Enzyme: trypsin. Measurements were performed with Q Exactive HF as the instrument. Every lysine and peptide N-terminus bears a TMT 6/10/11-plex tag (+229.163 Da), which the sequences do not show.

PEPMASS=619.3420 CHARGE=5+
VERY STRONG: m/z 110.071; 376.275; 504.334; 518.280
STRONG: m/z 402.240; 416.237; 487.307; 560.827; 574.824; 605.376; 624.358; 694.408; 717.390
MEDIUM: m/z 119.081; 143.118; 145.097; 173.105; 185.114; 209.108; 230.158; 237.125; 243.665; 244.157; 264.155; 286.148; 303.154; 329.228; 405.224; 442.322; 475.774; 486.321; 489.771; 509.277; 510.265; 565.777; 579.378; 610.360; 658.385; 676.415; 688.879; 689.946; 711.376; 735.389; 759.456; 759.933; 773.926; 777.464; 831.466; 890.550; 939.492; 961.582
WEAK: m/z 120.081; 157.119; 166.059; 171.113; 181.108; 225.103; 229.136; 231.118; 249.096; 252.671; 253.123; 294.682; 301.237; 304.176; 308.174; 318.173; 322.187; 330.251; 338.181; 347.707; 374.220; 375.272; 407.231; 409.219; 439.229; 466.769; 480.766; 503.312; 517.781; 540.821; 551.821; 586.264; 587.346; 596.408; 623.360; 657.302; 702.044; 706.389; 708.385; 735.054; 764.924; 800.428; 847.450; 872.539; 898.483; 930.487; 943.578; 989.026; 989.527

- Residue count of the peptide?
  A total of 24 residues.

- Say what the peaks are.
  376.275 y1 +K, 504.334 y2 +Q, 252.671 y2++, 605.376 y3 +T, 676.415 y4 +A, 777.464 y5 +T, 890.550 y6 +I, 961.582 y7 +A, 800.428 y20+++, 442.322 b2 +VI, 579.378 b3 +H, 694.408 b4 +D, 347.707 b4++, 831.466 b5 +H, 416.237 b5++, 489.771 b6++ +F, 518.280 b7++ +G, 574.824 b8++ +I, 624.358 b9++ +V, 688.879 b10++ +E, 717.390 b11++ +G, 773.926 b12++ +L, 847.450 b13++ +M(ox), 711.376 b17+++, 735.054 b18+++ +A, 486.321 y2-H2O, 487.307 y2-NH3, 244.157 y2-NH3++, 294.682 y3-NH3++, 759.456 y5-H2O, 872.539 y6-H2O, 943.578 y7-H2O, 540.821 y8-H2O++, 407.231 b5-H2O++, 480.766 b6-H2O++, 509.277 b7-H2O++, 708.385 b11-H2O++, 764.924 b12-H2O++, 939.492 b15-H2O++, 989.026 b16-H2O++, 143.118 internal GI-CO, 171.113 internal GI, 308.174 internal VHA, 322.187 internal HAI, 338.181 internal TVH, 409.219 internal TVHA, 439.229 internal TTVH, 110.071 immonium H, 120.081 immonium F, 735.389 b18+++ isotope, 989.527 b16-H2O++ isotope

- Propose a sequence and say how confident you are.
  1) VIHDHFGIVEGLM(ox)TTVHAITATQK (confident, 99%)

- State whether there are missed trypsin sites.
  No missed cleavages.